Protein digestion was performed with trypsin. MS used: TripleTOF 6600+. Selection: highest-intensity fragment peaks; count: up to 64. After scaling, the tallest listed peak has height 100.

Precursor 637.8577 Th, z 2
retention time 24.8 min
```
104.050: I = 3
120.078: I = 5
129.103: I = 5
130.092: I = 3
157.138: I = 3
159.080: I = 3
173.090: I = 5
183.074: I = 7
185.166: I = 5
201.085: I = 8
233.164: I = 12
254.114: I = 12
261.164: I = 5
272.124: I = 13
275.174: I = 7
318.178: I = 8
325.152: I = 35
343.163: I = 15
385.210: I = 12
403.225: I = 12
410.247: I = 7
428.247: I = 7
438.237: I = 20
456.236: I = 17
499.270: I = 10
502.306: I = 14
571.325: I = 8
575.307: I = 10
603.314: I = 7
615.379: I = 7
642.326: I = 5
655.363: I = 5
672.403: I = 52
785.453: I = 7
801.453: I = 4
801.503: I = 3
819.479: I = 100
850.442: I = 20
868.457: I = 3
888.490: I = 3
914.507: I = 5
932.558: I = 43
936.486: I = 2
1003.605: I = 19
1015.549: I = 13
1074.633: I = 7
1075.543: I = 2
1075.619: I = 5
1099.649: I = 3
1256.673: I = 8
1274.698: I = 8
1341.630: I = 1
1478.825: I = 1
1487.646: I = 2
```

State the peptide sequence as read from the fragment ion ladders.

Precursor record: m/z 637.8577 | charge 2+ | neutral mass 1273.701 Da.

For the y series, read from the C-terminus and start from water plus a proton (19.018):
y2 275.174: +256.156 = a gap that fits K + Q (order open)
y3 403.225: +128.051 = Q
y4 502.306: +99.081 = V
y5 615.379: +113.073 = L/I
y6 672.403: +57.024 = G
y7 819.479: +147.076 = F
y8 932.558: +113.079 = L/I
y9 1003.605: +71.047 = A
y10 1074.633: +71.028 = A
The gap from the last y ion to the whole peptide (MH+) is 200.08, which corresponds to a gap that fits A + E (order open)

Reading the b ions from the N-terminus, with a proton (1.007) as the start:
b2 201.085: +200.078 = a gap that fits A + E (order open)
b3 272.124: +71.039 = A
b4 343.163: +71.039 = A
b6 603.314: +260.151 = a gap that fits F + L/I (order open)

The steps fix <200.078>AALFGLVQ<256.156>, where a mass stands for residues that they leave open. Mass does not tell L from I, so L stands for either.

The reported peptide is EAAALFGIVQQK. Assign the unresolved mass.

The gap of 200.078 is EA, calculated 200.080.
The gap of 256.156 is QK, calculated 256.154.
Whole peptide: calculated 1273.703 Da, measured 1273.701.

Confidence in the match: 0.99
Fragment assignments:
| m/z | ion |
|---|---|
| 275.17 | y2 |
| 403.23 | y3 |
| 502.31 | y4 |
| 615.38 | y5 |
| 672.40 | y6 |
| 819.48 | y7 |
| 410.25 | y7(2+) |
| 932.56 | y8 |
| 1003.61 | y9 |
| 1074.63 | y10 |
| 201.09 | b2 |
| 272.12 | b3 |
| 343.16 | b4 |
| 603.31 | b6 |
| 129.10 | y1-18 |
| 183.07 | b2-18 |
| 254.11 | b3-18 |
| 325.15 | b4-18 |
| 438.24 | b5-18 |
| 642.33 | b7-18 |
| 173.09 | a2 |